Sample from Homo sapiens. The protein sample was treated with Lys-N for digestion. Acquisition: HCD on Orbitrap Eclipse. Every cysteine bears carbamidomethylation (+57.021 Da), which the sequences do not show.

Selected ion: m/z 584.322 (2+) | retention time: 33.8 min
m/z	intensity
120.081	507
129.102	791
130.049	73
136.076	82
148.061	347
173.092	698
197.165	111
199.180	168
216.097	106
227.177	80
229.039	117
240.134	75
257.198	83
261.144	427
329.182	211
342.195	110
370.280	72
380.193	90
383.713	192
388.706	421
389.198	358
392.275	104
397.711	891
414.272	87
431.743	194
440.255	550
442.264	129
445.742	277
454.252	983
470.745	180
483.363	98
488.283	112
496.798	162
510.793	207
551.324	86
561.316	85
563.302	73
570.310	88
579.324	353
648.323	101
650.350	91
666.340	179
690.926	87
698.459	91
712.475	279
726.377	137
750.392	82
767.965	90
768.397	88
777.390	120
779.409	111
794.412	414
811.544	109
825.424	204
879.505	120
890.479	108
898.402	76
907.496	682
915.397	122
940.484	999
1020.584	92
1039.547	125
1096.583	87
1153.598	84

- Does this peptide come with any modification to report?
  No modification to report.

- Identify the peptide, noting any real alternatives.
  KEAIHSQLLE (0.99)

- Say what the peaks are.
  130.049: y1-H2O, 148.061: y1, 199.180: internal-LL-CO, 216.097: internal-SQ, 227.177: internal-LL, 240.134: b2-H2O, 261.144: y2, 329.182: b3, 388.706: b7-H2O(2+), 389.198: b7-NH3(2+), 397.711: b7(2+), 414.272: a4, 442.264: b4, 445.742: b8-NH3(2+), 454.252: b8(2+), 510.793: b9(2+), 561.316: b5-H2O, 579.324: b5, 726.377: y6, 777.390: b7-NH3, 794.412: b7, 879.505: a8, 890.479: b8-NH3, 907.496: b8, 1020.584: b9, 1039.547: y9
Likely co-fragmented peptide: KKLIGTAVPQRTSPTGP/3 at m/z 584.34, with 173.092: y2, 257.198: b2, 370.280: b3, 483.363: b4, 712.475: b7, 811.544: b8, 940.484: y9